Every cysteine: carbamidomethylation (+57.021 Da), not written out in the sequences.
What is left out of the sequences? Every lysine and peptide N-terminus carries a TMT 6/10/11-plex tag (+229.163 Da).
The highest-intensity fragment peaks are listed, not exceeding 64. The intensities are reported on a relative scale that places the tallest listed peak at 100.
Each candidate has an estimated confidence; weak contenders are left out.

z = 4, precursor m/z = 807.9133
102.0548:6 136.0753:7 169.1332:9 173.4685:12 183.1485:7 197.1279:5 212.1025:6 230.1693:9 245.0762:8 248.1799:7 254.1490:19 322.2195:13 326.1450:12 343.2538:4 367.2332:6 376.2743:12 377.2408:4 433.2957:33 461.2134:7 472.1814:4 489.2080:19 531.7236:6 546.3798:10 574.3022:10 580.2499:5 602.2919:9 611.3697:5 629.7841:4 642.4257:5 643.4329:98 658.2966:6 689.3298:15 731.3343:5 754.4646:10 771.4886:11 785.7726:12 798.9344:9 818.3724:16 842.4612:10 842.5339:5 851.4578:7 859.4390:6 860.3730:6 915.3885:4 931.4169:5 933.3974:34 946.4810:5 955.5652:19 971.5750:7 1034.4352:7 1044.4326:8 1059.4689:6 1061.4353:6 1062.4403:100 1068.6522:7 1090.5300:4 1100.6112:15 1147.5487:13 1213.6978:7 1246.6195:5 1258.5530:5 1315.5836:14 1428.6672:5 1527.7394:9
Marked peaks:
376.2743,y(1) +K
433.2957,y(2) +G
546.3798,y(3) +I
643.4329,y(4) +P
322.2195,y(4) 2+
771.4886,y(5) +Q
842.5339,y(6) +A
971.5750,y(7) +E
1100.6112,y(8) +E
1213.6978,y(9) +I
851.4578,y(13) 2+
574.3022,b(4)
689.3298,b(5) +D
818.3724,b(6) +E
933.3974,b(7) +D
1062.4403,b(8) +E
1258.5530,b(10) +PV
1315.5836,b(11) +G
1428.6672,b(12) +L
1527.7394,b(13) +V
754.4646,y(5)-NH3
915.3885,b(7)-H2O
1044.4326,b(8)-H2O
169.1332,PV-CO internal
197.1279,PV internal
212.1025,PN internal
245.0762,DE internal
254.1490,PVG internal
326.1450,PNN internal
367.2332,PVGL internal
489.2080,PNNY internal
602.2919,PNNYI internal
731.3343,PNNYIE internal
102.0548,immonium E
136.0753,immonium Y
230.1693,tag ion
Possible sequences:
* ASADDEDEPVGLVPNNYIEEAQPIGK (confidence 99%)
Modifications: only the fixed ones | Monoisotopic mass: 3227.6240 Da | Error: +0.0 ppm | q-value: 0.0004 | From protein: Actin cytoskeleton-regulatory complex protein SLA1 (CTHT_0003190, G0RZJ6) | Position in protein: 47-72 | Species: Chaetomium thermophilum | Observed mass: 3227.624 Da | Order not fixed by the main ion series: A1-D4, P9-V10, P14-Y17

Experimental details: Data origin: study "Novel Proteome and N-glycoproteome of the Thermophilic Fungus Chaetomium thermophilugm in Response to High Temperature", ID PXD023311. The sample was obtained from Thermochaetoides thermophila. Conditions of this sample: strain: CGMCC 3.17990; material: mycelium; medium: CCM medium; time: 3 days growth; temperature: 30, 50 and 55 °C mixed in one TMT set; fraction: 2. The peptides come from proteins digested with trypsin. Fragmentation by HCD; spectra measured on Q Exactive Plus.